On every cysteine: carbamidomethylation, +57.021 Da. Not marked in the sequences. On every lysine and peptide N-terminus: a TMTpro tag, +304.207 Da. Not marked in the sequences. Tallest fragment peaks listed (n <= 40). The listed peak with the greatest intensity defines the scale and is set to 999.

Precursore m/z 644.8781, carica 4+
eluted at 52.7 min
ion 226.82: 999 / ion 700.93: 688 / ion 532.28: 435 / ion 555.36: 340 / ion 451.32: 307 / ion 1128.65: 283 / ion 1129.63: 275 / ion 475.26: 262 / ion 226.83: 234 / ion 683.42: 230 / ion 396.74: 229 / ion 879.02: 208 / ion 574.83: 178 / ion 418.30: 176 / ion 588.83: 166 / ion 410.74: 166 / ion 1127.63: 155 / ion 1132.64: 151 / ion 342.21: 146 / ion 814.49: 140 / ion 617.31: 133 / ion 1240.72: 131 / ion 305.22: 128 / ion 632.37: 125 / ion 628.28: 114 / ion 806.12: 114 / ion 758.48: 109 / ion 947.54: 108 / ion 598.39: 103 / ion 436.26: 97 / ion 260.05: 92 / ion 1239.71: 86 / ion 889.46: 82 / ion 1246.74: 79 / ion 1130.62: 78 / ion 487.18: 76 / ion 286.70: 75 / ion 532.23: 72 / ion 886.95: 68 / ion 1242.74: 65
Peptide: IHQHENIPLKDIQQVR - 0.90
Chemical formula: C102[13C]14H192N30[15N]4O31; Calculated mass: 2575.4844 Da; Mass error: -0.4 ppm; Cleavages seen: 7 of 15; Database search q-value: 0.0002; From protein: Magnesium and cobalt transport protein (corA, Q6MP36); Location: 185-200; Species: Bdellovibrio bacteriovorus
Labelled peaks: 700.93 is y9^2, 532.28 is b6^2, 555.36 is b2, 475.26 is b5^2, 683.42 is b3, 879.02 is y12^2, 418.30 is b1, 588.83 is b7^2, 410.74 is b4^2, 342.21 is b3^2, 814.49 is y11^2, 305.22 is cleaved tag, 947.54 is y13^2

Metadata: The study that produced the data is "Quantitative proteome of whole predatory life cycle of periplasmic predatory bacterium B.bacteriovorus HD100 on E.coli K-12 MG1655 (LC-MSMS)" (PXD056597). The sample material stems from Bdellovibrio bacteriovorus HD100. Sample conditions: strain: HD100 and K-12 MG1655; material: cell pellet; genotype: wild type; medium: Ca/HEPES buffer. Protease: trypsin. Measurements were performed with Orbitrap Fusion Lumos as the instrument.